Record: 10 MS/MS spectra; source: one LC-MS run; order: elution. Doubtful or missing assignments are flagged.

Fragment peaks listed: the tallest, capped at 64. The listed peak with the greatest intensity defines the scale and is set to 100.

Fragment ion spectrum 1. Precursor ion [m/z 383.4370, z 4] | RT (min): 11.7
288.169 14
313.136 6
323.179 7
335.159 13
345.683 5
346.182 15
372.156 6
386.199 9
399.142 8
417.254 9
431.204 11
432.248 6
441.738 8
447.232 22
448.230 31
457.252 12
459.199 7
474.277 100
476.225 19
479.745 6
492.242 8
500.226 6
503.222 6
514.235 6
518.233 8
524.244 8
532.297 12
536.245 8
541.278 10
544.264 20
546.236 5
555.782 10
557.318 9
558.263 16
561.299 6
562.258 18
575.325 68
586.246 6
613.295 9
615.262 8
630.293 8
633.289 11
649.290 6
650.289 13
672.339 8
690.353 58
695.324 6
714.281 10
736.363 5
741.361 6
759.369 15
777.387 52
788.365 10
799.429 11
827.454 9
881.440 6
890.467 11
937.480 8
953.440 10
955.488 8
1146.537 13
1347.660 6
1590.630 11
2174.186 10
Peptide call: ELNHM[Oxidation]LSDTGNRK
Reliability: near certain, 99%
Bond coverage: 6 of 12
Source protein: Protein S100-A16 (S100A16, Q96FQ6)
Precursor neutral mass: 1529.719 Da
Annotated peaks:
288.169 14 y5^2
313.136 6 unknown
323.179 7 unknown
335.159 13 unknown
345.683 5 y6^2
346.182 15 unknown
372.156 6 unknown
386.199 9 unknown
399.142 8 internal-NHM[Oxidation]
417.254 9 y3
431.204 11 unknown
432.248 6 unknown
441.738 8 unknown
447.232 22 unknown
448.230 31 unknown
457.252 12 y4-NH3
459.199 7 unknown
474.277 100 y4
476.225 19 b4-H2O
479.745 6 unknown
492.242 8 unknown
500.226 6 unknown
503.222 6 unknown
514.235 6 unknown
518.233 8 unknown
524.244 8 unknown
532.297 12 unknown
536.245 8 unknown
541.278 10 unknown
544.264 20 unknown
546.236 5 unknown
555.782 10 unknown
557.318 9 y5-H2O
558.263 16 unknown
561.299 6 unknown
562.258 18 unknown
575.325 68 y5
586.246 6 unknown
613.295 9 unknown
615.262 8 unknown
630.293 8 unknown
633.289 11 unknown
649.290 6 unknown
650.289 13 unknown
672.339 8 y6-H2O
690.353 58 y6
695.324 6 unknown
714.281 10 unknown
736.363 5 unknown
741.361 6 unknown
759.369 15 y7-H2O
777.387 52 y7
788.365 10 unknown
799.429 11 unknown
827.454 9 unknown
881.440 6 unknown
890.467 11 y8
937.480 8 unknown
953.440 10 unknown
955.488 8 unknown
1146.537 13 unknown
1347.660 6 unknown
1590.630 11 unknown
2174.186 10 unknown

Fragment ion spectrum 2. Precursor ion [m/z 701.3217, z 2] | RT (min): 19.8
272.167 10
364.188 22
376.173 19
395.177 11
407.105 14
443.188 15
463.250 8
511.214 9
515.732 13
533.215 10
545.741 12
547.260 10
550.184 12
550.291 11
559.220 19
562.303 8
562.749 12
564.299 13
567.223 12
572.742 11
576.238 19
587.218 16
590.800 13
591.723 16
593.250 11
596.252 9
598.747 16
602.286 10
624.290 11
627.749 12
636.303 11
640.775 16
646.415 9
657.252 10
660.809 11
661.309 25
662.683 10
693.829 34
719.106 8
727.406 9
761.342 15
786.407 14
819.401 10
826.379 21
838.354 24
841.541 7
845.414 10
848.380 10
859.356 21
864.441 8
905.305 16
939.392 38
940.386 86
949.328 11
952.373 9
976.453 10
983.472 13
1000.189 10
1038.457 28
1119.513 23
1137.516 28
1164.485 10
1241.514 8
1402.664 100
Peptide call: TYVVTGNM[Oxidation]GSNDK
Reliability: very likely, 90%
Bond coverage: 4 of 12
Source protein: Desmoglein-1 (DSG1, Q02413)
Precursor neutral mass: 1400.629 Da
Annotated peaks:
272.167 10 unknown
364.188 22 b3
376.173 19 unknown
395.177 11 unknown
407.105 14 unknown
443.188 15 unknown
463.250 8 b4
511.214 9 y10-NH3^2
515.732 13 unknown
533.215 10 unknown
545.741 12 unknown
547.260 10 unknown
550.184 12 unknown
550.291 11 unknown
559.220 19 unknown
562.303 8 unknown
562.749 12 unknown
564.299 13 b5
567.223 12 unknown
572.742 11 unknown
576.238 19 unknown
587.218 16 unknown
590.800 13 unknown
591.723 16 unknown
593.250 11 unknown
596.252 9 unknown
598.747 16 unknown
602.286 10 unknown
624.290 11 unknown
627.749 12 unknown
636.303 11 unknown
640.775 16 unknown
646.415 9 unknown
657.252 10 unknown
660.809 11 unknown
661.309 25 unknown
662.683 10 unknown
693.829 34 unknown
719.106 8 unknown
727.406 9 unknown
761.342 15 unknown
786.407 14 unknown
819.401 10 unknown
826.379 21 unknown
838.354 24 unknown
841.541 7 unknown
845.414 10 unknown
848.380 10 unknown
859.356 21 unknown
864.441 8 unknown
905.305 16 unknown
939.392 38 y9
940.386 86 unknown
949.328 11 unknown
952.373 9 unknown
976.453 10 unknown
983.472 13 unknown
1000.189 10 unknown
1038.457 28 y10
1119.513 23 y11-H2O
1137.516 28 y11
1164.485 10 unknown
1241.514 8 unknown
1402.664 100 unknown

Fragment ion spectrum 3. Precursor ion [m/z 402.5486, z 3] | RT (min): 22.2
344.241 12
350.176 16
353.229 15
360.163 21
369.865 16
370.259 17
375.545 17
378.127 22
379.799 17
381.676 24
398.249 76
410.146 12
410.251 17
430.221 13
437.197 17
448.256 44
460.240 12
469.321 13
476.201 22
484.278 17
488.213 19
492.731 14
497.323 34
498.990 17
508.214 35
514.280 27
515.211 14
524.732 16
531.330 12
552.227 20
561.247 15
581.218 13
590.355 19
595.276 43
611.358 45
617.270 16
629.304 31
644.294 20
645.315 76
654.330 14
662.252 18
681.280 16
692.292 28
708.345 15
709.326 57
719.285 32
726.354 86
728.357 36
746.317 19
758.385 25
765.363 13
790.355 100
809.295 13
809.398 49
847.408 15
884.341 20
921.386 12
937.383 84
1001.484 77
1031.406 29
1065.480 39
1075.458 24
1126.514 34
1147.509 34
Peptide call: RGLAVNM[Oxidation]VDSK
Reliability: very likely, 90%
Bond coverage: 4 of 10
Precursor neutral mass: 1204.624 Da
Annotated peaks:
344.241 12 unknown
350.176 16 unknown
353.229 15 unknown
360.163 21 unknown
369.865 16 unknown
370.259 17 unknown
375.545 17 unknown
378.127 22 unknown
379.799 17 unknown
381.676 24 unknown
398.249 76 b4
410.146 12 unknown
410.251 17 unknown
430.221 13 unknown
437.197 17 unknown
448.256 44 unknown
460.240 12 unknown
469.321 13 a5
476.201 22 unknown
484.278 17 unknown
488.213 19 unknown
492.731 14 unknown
497.323 34 b5
498.990 17 unknown
508.214 35 unknown
514.280 27 unknown
515.211 14 unknown
524.732 16 unknown
531.330 12 unknown
552.227 20 unknown
561.247 15 unknown
581.218 13 unknown
590.355 19 unknown
595.276 43 y5
611.358 45 b6
617.270 16 unknown
629.304 31 unknown
644.294 20 unknown
645.315 76 y6-CH4SO
654.330 14 unknown
662.252 18 unknown
681.280 16 unknown
692.292 28 y6-NH3
708.345 15 unknown
709.326 57 y6
719.285 32 unknown
726.354 86 unknown
728.357 36 unknown
746.317 19 unknown
758.385 25 b7
765.363 13 unknown
790.355 100 unknown
809.295 13 unknown
809.398 49 unknown
847.408 15 unknown
884.341 20 unknown
921.386 12 unknown
937.383 84 unknown
1001.484 77 unknown
1031.406 29 unknown
1065.480 39 unknown
1075.458 24 unknown
1126.514 34 unknown
1147.509 34 unknown

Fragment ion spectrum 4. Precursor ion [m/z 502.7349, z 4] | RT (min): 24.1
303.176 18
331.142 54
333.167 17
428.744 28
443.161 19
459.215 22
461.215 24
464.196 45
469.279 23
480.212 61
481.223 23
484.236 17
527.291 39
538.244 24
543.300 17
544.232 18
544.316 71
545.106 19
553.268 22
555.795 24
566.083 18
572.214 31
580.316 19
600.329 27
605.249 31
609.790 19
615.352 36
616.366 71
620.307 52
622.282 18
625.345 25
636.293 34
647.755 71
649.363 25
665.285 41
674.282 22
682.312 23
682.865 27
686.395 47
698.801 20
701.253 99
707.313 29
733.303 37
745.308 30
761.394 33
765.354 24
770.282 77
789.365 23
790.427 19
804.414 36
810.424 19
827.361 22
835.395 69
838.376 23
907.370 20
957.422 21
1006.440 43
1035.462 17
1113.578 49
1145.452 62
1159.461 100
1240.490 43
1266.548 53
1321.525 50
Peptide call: SHM[Oxidation]AEESKNEYAAQLQR
Reliability: very likely, 90%
Bond coverage: 8 of 16
Source protein: Cdc42-interacting protein 4 (TRIP10, Q15642)
Precursor neutral mass: 2006.910 Da
Annotated peaks:
303.176 18 y2
331.142 54 unknown
333.167 17 unknown
428.744 28 unknown
443.161 19 b4
459.215 22 internal-ESKN
461.215 24 unknown
464.196 45 unknown
469.279 23 unknown
480.212 61 unknown
481.223 23 unknown
484.236 17 unknown
527.291 39 y4-NH3
538.244 24 unknown
543.300 17 unknown
544.232 18 unknown
544.316 71 y4
545.106 19 unknown
553.268 22 unknown
555.795 24 unknown
566.083 18 unknown
572.214 31 b5
580.316 19 unknown
600.329 27 unknown
605.249 31 unknown
609.790 19 unknown
615.352 36 y5
616.366 71 unknown
620.307 52 unknown
622.282 18 unknown
625.345 25 unknown
636.293 34 unknown
647.755 71 unknown
649.363 25 unknown
665.285 41 unknown
674.282 22 unknown
682.312 23 unknown
682.865 27 unknown
686.395 47 y6
698.801 20 unknown
701.253 99 b6
707.313 29 unknown
733.303 37 unknown
745.308 30 unknown
761.394 33 unknown
765.354 24 unknown
770.282 77 b7-H2O
789.365 23 unknown
790.427 19 unknown
804.414 36 unknown
810.424 19 unknown
827.361 22 unknown
835.395 69 unknown
838.376 23 unknown
907.370 20 unknown
957.422 21 unknown
1006.440 43 unknown
1035.462 17 unknown
1113.578 49 unknown
1145.452 62 unknown
1159.461 100 b10
1240.490 43 unknown
1266.548 53 unknown
1321.525 50 unknown

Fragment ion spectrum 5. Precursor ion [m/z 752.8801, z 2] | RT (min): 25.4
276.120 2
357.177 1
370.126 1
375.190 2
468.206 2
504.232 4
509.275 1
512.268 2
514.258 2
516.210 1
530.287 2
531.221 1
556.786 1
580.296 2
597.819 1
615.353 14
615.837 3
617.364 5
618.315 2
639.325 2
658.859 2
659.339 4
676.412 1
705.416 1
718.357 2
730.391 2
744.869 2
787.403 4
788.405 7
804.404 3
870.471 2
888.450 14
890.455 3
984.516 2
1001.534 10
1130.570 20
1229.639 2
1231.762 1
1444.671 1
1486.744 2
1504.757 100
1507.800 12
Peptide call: STSVELTGDPNKTR
Reliability: near certain, 99%
Bond coverage: 7 of 13
Precursor neutral mass: 1503.746 Da
Annotated peaks:
276.120 2 b3
357.177 1 b4-H2O
370.126 1 unknown
375.190 2 b4
468.206 2 unknown
504.232 4 b5
509.275 1 unknown
512.268 2 unknown
514.258 2 unknown
516.210 1 unknown
530.287 2 unknown
531.221 1 unknown
556.786 1 y10-H2O^2
580.296 2 unknown
597.819 1 unknown
615.353 14 y5
615.837 3 unknown
617.364 5 unknown
618.315 2 unknown
639.325 2 unknown
658.859 2 unknown
659.339 4 unknown
676.412 1 unknown
705.416 1 unknown
718.357 2 b7
730.391 2 y6
744.869 2 unknown
787.403 4 y7
788.405 7 unknown
804.404 3 unknown
870.471 2 unknown
888.450 14 y8
890.455 3 unknown
984.516 2 y9-NH3
1001.534 10 y9
1130.570 20 y10
1229.639 2 y11
1231.762 1 unknown
1444.671 1 unknown
1486.744 2 unknown
1504.757 100 parent
1507.800 12 unknown

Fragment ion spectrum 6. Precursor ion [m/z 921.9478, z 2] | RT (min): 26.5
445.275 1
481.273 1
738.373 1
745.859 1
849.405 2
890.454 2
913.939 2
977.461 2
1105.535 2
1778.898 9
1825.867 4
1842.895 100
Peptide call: [Gln->pyro-Glu]-QKLQEQQQQMEAQDK
Reliability: toss-up, 60%
Not ruled out: another sequence or form - toss-up, 40%
Precursor neutral mass: 1841.881 Da
Annotated peaks:
445.275 1 unknown
481.273 1 b4
738.373 1 b6
745.859 1 unknown
849.405 2 b7-NH3
890.454 2 unknown
913.939 2 unknown
977.461 2 b8-NH3
1105.535 2 b9-NH3
1778.898 9 unknown
1825.867 4 unknown
1842.895 100 unknown

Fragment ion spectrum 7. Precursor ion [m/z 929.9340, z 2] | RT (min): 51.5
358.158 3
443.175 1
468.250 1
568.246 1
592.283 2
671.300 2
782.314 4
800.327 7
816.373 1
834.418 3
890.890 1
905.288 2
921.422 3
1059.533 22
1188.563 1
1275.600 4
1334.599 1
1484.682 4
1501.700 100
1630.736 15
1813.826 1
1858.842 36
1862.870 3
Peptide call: DLEPESEPQLESETAGK
Reliability: very likely, 90%
Bond coverage: 7 of 16
Source protein: Epidermal growth factor receptor kinase substrate 8-like protein 1 (EPS8L1, Q8TE68)
Precursor neutral mass: 1857.853 Da
Annotated peaks:
358.158 3 b3
443.175 1 internal-EPES
468.250 1 unknown
568.246 1 unknown
592.283 2 y6
671.300 2 b6
782.314 4 b7-H2O
800.327 7 b7
816.373 1 unknown
834.418 3 y8
890.890 1 unknown
905.288 2 unknown
921.422 3 parent-NH3^2
1059.533 22 y10
1188.563 1 y11
1275.600 4 y12
1334.599 1 unknown
1484.682 4 y14-NH3
1501.700 100 y14
1630.736 15 y15
1813.826 1 unknown
1858.842 36 parent
1862.870 3 unknown

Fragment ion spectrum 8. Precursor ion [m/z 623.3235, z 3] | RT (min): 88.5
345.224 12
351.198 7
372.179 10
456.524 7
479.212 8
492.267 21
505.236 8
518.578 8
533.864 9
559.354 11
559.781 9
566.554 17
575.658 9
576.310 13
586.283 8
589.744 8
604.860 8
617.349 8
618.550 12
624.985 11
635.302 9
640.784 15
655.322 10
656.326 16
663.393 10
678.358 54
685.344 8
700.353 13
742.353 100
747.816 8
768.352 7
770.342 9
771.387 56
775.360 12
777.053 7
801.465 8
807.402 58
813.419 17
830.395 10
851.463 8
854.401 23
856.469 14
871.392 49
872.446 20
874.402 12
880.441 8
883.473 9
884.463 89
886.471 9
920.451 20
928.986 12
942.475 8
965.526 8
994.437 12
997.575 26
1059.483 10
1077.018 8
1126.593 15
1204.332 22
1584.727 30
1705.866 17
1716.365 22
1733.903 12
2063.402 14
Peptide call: AIEKVDDLLESYM[Oxidation]GIR
Reliability: very likely, 90%
Bond coverage: 7 of 15
Source protein: PDZ domain-containing protein GIPC1 (GIPC1, O14908)
Precursor neutral mass: 1866.949 Da
Annotated peaks:
345.224 12 y3
351.198 7 unknown
372.179 10 unknown
456.524 7 unknown
479.212 8 unknown
492.267 21 y4
505.236 8 unknown
518.578 8 unknown
533.864 9 unknown
559.354 11 unknown
559.781 9 unknown
566.554 17 unknown
575.658 9 unknown
576.310 13 unknown
586.283 8 unknown
589.744 8 unknown
604.860 8 unknown
617.349 8 unknown
618.550 12 unknown
624.985 11 unknown
635.302 9 unknown
640.784 15 unknown
655.322 10 y5
656.326 16 unknown
663.393 10 unknown
678.358 54 y6-CH4SO
685.344 8 unknown
700.353 13 unknown
742.353 100 y6
747.816 8 unknown
768.352 7 unknown
770.342 9 unknown
771.387 56 b7
775.360 12 unknown
777.053 7 unknown
801.465 8 unknown
807.402 58 y7-CH4SO
813.419 17 unknown
830.395 10 unknown
851.463 8 unknown
854.401 23 unknown
856.469 14 unknown
871.392 49 y7
872.446 20 unknown
874.402 12 unknown
880.441 8 unknown
883.473 9 unknown
884.463 89 b8
886.471 9 unknown
920.451 20 unknown
928.986 12 unknown
942.475 8 unknown
965.526 8 unknown
994.437 12 unknown
997.575 26 b9
1059.483 10 unknown
1077.018 8 unknown
1126.593 15 b10
1204.332 22 unknown
1584.727 30 unknown
1705.866 17 unknown
1716.365 22 unknown
1733.903 12 unknown
2063.402 14 unknown

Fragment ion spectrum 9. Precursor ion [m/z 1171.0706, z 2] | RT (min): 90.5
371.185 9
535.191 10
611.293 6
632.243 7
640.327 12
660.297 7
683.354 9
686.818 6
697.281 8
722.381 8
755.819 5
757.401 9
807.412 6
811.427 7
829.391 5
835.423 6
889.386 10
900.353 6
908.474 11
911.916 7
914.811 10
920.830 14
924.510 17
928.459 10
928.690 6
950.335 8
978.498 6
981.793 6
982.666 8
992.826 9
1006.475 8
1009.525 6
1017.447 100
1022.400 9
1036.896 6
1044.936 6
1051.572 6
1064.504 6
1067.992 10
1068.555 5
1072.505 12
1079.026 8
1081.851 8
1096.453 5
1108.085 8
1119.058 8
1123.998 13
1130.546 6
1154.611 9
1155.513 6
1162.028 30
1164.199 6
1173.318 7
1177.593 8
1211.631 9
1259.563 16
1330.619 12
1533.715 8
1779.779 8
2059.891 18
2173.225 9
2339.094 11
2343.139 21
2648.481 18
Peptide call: AIAQGIQELSAELPPEESESSR
Reliability: very likely, 90%
Bond coverage: 7 of 21
Source protein: Rho GTPase-activating protein 27 (ARHGAP27, Q6ZUM4)
Precursor neutral mass: 2340.127 Da
Annotated peaks:
371.185 9 unknown
535.191 10 unknown
611.293 6 unknown
632.243 7 unknown
640.327 12 unknown
660.297 7 unknown
683.354 9 unknown
686.818 6 unknown
697.281 8 unknown
722.381 8 unknown
755.819 5 unknown
757.401 9 unknown
807.412 6 unknown
811.427 7 b8
829.391 5 unknown
835.423 6 unknown
889.386 10 unknown
900.353 6 unknown
908.474 11 unknown
911.916 7 unknown
914.811 10 unknown
920.830 14 unknown
924.510 17 b9
928.459 10 unknown
928.690 6 unknown
950.335 8 unknown
978.498 6 unknown
981.793 6 unknown
982.666 8 unknown
992.826 9 unknown
1006.475 8 unknown
1009.525 6 unknown
1017.447 100 y9
1022.400 9 unknown
1036.896 6 unknown
1044.936 6 unknown
1051.572 6 unknown
1064.504 6 unknown
1067.992 10 unknown
1068.555 5 unknown
1072.505 12 unknown
1079.026 8 y20^2
1081.851 8 unknown
1096.453 5 unknown
1108.085 8 unknown
1119.058 8 unknown
1123.998 13 unknown
1130.546 6 y10
1154.611 9 unknown
1155.513 6 unknown
1162.028 30 unknown
1164.199 6 unknown
1173.318 7 unknown
1177.593 8 unknown
1211.631 9 b12
1259.563 16 y11
1330.619 12 y12
1533.715 8 unknown
1779.779 8 unknown
2059.891 18 unknown
2173.225 9 unknown
2339.094 11 unknown
2343.139 21 unknown
2648.481 18 unknown

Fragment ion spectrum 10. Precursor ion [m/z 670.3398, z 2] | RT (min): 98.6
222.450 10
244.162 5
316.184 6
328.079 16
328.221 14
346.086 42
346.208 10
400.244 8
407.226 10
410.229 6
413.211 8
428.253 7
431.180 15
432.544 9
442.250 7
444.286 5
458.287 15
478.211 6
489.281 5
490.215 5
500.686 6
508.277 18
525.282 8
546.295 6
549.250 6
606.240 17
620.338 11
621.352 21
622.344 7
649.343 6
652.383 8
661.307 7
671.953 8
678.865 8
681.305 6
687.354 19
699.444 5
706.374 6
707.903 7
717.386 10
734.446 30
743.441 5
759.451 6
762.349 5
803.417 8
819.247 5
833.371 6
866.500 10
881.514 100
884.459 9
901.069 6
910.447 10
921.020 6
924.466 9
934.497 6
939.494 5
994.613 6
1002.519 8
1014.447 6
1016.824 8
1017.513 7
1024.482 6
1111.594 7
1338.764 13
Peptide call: DDDIFIITYPK
Reliability: near certain, 99%
Bond coverage: 7 of 10
Source protein: Sulfotransferase 2B1 (SULT2B1, O00204)
Precursor neutral mass: 1338.665 Da
Annotated peaks:
222.450 10 unknown
244.162 5 y2
316.184 6 unknown
328.079 16 b3-H2O
328.221 14 internal-IIT
346.086 42 b3
346.208 10 unknown
400.244 8 unknown
407.226 10 y3
410.229 6 unknown
413.211 8 unknown
428.253 7 unknown
431.180 15 unknown
432.544 9 unknown
442.250 7 unknown
444.286 5 unknown
458.287 15 unknown
478.211 6 unknown
489.281 5 y8-NH3^2
490.215 5 unknown
500.686 6 unknown
508.277 18 y4
525.282 8 unknown
546.295 6 unknown
549.250 6 unknown
606.240 17 b5
620.338 11 unknown
621.352 21 y5
622.344 7 unknown
649.343 6 unknown
652.383 8 unknown
661.307 7 unknown
671.953 8 unknown
678.865 8 unknown
681.305 6 unknown
687.354 19 unknown
699.444 5 unknown
706.374 6 unknown
707.903 7 unknown
717.386 10 unknown
734.446 30 y6
743.441 5 unknown
759.451 6 unknown
762.349 5 unknown
803.417 8 unknown
819.247 5 unknown
833.371 6 unknown
866.500 10 unknown
881.514 100 y7
884.459 9 unknown
901.069 6 unknown
910.447 10 unknown
921.020 6 unknown
924.466 9 unknown
934.497 6 unknown
939.494 5 unknown
994.613 6 y8
1002.519 8 unknown
1014.447 6 unknown
1016.824 8 unknown
1017.513 7 unknown
1024.482 6 unknown
1111.594 7 unknown
1338.764 13 unknown

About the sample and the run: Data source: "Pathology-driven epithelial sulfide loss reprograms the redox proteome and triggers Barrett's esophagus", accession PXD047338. Derived from Homo sapiens. Biopsies lysed in HEN buffer with NBF-Cl; persulfidated proteins enriched (dimedone-based switch) or total proteome after methanol/chloroform precipitation; trypsin digestion, HLB desalting; nanoLC C18 gradient, timsTOF Pro 2 PASEF DDA; PEAKS Online. Experimental condition: material: esophageal biopsy. Peptides were generated by digestion with trypsin. Run on timsTOF Pro 2.